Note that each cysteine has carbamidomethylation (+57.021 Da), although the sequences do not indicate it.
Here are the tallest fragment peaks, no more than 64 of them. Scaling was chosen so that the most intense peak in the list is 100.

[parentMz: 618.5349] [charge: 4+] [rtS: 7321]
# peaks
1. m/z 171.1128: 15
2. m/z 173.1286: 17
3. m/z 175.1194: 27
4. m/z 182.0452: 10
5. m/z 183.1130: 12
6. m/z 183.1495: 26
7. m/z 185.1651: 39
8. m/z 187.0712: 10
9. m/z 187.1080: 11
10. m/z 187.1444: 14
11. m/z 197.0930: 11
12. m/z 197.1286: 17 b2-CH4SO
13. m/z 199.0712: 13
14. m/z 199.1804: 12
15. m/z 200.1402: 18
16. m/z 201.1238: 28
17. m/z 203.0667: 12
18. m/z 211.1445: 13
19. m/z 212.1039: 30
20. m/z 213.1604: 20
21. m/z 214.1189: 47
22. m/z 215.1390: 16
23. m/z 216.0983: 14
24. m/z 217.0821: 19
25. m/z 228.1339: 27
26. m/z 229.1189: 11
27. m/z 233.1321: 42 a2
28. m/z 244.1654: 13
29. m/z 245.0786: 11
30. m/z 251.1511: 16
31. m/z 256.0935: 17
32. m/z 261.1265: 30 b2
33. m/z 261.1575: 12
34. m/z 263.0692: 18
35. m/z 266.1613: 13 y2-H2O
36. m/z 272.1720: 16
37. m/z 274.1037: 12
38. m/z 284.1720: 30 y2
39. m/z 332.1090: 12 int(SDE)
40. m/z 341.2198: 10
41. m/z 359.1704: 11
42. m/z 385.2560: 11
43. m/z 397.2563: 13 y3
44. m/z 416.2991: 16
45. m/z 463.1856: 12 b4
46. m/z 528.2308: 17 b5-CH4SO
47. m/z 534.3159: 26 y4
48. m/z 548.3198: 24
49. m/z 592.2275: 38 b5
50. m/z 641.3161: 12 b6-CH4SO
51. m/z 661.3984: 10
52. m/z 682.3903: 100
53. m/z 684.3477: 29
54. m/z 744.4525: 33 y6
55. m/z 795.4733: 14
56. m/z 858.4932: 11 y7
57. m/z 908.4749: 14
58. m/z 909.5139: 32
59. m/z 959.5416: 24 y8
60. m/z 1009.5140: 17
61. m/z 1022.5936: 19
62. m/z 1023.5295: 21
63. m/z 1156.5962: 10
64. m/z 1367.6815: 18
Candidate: M[Oxidation]LSDELTADM[Oxidation]DEETNPLHLHK
Assignment confidence: high
Molecular formula: C102H163N27O40S2; Theoretical neutral mass: 2470.0992 Da; Matched intensity: 26%; Protein: Glutathione reductase, mitochondrial (gsr-1, Q93379); Location: 224-244; Protein's organism: Caenorhabditis elegans; Neutral mass: 2470.110 Da; Order not fixed by the main ion series: M1-L2, S3-D4, L6-E13, P16-L17, H20-K21

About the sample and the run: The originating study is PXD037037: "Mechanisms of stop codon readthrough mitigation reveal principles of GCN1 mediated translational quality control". The study covers Caenorhabditis elegans and Homo sapiens. The protease here was trypsin. Instrument: Q Exactive HF; fragmentation: HCD.